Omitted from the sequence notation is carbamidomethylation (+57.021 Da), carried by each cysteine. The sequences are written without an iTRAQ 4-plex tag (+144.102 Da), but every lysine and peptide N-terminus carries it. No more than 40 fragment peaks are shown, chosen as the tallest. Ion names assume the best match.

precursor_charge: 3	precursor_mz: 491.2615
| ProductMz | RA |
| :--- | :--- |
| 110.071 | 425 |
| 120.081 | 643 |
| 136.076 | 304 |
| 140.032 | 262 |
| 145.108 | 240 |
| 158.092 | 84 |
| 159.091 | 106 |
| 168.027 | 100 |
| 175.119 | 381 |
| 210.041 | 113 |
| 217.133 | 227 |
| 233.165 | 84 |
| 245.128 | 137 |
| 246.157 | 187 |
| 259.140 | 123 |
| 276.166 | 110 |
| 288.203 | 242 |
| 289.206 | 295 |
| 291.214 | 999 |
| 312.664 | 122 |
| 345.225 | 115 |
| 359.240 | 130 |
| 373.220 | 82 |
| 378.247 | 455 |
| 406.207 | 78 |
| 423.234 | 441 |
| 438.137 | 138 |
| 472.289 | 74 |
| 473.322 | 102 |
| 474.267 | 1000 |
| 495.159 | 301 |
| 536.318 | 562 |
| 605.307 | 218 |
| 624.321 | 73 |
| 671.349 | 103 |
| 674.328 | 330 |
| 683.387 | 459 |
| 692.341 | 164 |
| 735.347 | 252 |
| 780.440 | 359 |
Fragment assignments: 175.119 y(1), 276.166 y(2), 423.234 y(3), 536.318 y(4), 683.387 y(5), 780.440 y(6), 246.157 b(1), 359.240 b(2), 474.267 b(3), 605.307 b(4), 692.341 b(5), 158.092 y(1)-NH3, 259.140 y(2)-NH3, 406.207 y(3)-NH3, 674.328 b(5)-H2O, 217.133 int PF-CO, 245.128 int PF, 120.081 imm(F), 145.108 intact tag
Shortlist:
- TIDMSPFLFTR | confident, 99%
Mods: only the fixed ones
Formula: C65[13C]3H106N15[15N]O18S
Mass error: -2.4 ppm
Share of listed intensity explained: 55%
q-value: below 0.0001
Source protein: FAD-dependent oxidoreductase domain-containing protein 1 (Foxred1, Q3TQB2)
Location: 464-474
Protein's organism: Mus musculus
Measured neutral mass: 1470.763 Da

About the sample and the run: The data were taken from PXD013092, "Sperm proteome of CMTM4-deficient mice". Species sampled: Mus musculus. Experimental condition: material: sperm; itraq mix: Cmtm4 knockout and wild type. Protein digestion was performed with trypsin. Which instrument? Q Exactive.